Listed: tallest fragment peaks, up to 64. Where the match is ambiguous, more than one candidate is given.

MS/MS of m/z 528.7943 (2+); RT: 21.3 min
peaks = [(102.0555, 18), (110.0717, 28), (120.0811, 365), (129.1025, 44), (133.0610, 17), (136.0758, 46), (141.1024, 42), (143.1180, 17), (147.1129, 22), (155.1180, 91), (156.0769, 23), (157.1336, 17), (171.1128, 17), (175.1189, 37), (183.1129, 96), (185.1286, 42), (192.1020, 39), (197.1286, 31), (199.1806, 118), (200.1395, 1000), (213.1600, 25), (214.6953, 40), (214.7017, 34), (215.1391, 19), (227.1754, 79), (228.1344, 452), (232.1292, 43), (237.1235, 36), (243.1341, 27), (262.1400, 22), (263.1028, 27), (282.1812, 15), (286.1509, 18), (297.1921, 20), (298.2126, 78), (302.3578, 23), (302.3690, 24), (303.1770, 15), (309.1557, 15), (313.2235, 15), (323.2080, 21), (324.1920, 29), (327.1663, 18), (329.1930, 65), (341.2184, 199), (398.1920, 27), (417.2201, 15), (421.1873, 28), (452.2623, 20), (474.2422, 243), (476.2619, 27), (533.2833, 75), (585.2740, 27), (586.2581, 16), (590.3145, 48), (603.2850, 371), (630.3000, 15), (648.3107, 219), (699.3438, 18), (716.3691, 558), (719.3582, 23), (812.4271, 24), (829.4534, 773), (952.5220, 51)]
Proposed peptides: {"NILLEGNQR": 0.99}
Modified residues: none; Chemical formula: C44H77N15O15; Calculated monoisotopic mass: 1055.5724 Da; Error: +1.6 ppm; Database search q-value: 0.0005; Neutral mass: 1055.574 Da; Stretches of unproven order: N1-I2
Labelled peaks: 102.0555: immonium E, 175.1189: y1, 199.1806: internal IL-CO, 200.1395: a2, 215.1391: internal LE-CO, 227.1754: internal IL, 228.1344: b2, 243.1341: internal LE, 286.1509: y2-NH3, 303.1770: y2, 313.2235: a3, 323.2080: b3-H2O, 324.1920: b3-NH3, 341.2184: b3, 417.2201: y3, 474.2422: y4, 585.2740: y5-H2O, 586.2581: y5-NH3, 603.2850: y5, 699.3438: y6-NH3, 716.3691: y6, 812.4271: y7-NH3, 829.4534: y7

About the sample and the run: Species: Legionella pneumophila. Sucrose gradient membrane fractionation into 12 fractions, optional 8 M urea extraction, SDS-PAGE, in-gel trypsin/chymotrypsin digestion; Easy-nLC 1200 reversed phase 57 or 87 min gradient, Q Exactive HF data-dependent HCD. Proteolysis: trypsin. The method of fragmentation was HCD.